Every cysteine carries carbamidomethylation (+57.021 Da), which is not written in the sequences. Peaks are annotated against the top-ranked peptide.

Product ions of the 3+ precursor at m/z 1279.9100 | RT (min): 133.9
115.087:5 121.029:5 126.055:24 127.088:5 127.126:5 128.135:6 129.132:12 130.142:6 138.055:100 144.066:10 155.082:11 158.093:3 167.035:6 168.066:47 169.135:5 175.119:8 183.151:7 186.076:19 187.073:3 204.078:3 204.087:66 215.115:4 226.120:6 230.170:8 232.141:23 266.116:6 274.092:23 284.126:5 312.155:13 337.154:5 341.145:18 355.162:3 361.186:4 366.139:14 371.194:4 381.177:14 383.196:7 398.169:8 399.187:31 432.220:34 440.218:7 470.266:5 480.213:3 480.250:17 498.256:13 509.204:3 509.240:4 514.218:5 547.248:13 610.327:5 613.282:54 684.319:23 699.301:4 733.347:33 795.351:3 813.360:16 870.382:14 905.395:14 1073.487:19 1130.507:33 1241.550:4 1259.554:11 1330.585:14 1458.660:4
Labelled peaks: {"432.220": "y_4", "733.347": "y_7", "1130.507": "y_12", "232.141": "y_2", "1073.487": "y_11", "341.145": "int. PAGD", "905.395": "y_9", "1330.585": "y_14", "547.248": "y_5", "1259.554": "y_13", "175.119": "y_1", "383.196": "int. PLGD", "266.116": "int. EGP-H2O", "226.120": "int. GPA", "284.126": "int. EGP", "361.186": "y_3", "215.115": "y_2-NH3", "1241.550": "y_13-H2O", "355.162": "int. AEGP", "158.093": "y_1-NH3"}
Likeliest peptide: (+42.01)-VGDSVDAEGPAGDSVDAEGPLGDNIQAEGPAGDSVDAEGR, probability 90%
Elemental formula: C155H241N45O69 | Explained intensity: 29% | Cleavages seen: 11 of 39 | Taxon: Homo sapiens | Order taken from the database: V1-Q26, P30-A31, G32-D33, S34-V35

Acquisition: Sample source (organism): Homo sapiens. Induced sputum cell-free supernatant, tryptic digest, TMT isobaric labelling of matched samples per set, LC-MS/MS on Q Exactive with fast and sensitive acquisition methods. Protein digestion was performed with trypsin. The fragmentation method was HCD.